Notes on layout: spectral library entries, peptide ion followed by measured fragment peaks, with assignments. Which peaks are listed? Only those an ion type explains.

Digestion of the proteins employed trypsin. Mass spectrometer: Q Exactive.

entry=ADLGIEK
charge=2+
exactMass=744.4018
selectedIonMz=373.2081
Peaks
102.055[5] [imm. E] 129.102[40] [y1-H2O] 130.086[16] [y1-NH3] 147.113[34] [y1] 159.076[47] [a2]
187.071[43] [b2] 258.145[66] [y2-H2O] 276.155[58] [y2] 284.197[10] [int(LGI)] 286.139[25] [int(DLG)]
300.155[10] [b3] 339.165[4] [b4-H2O] 371.229[5] [y3-H2O] 389.238[16] [y3] 399.223[5] [int(DLGI)]
413.240[8] [int(LGIE)] 446.260[100] [y4] 541.336[2] [y5-H2O] 559.345[68] [y5] 656.362[8] [y6-H2O]
674.371[42] [y6]
//
How sure: 99%

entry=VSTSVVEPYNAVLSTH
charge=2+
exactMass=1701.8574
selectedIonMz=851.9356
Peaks
136.076[84] [imm. Y] 156.077[69] [y1] 159.113[26] [a2] 169.097[27] [b2-H2O] 187.108[72] [b2]
257.125[31] [y2] 270.145[80] [b3-H2O] 285.157[26] [int(NAV)] 344.157[47] [y3] 357.177[100] [b4-H2O]
375.166[38] [int(PYN)] 439.233[22] [y4-H2O] 446.204[62] [int(PYNA)] 456.246[37] [b5-H2O] 457.243[78] [y4]
545.272[46] [int(PYNAV)] 556.314[25] [y5] 741.394[20] [y7] 1001.507[65] [y9]
//
How sure: 99%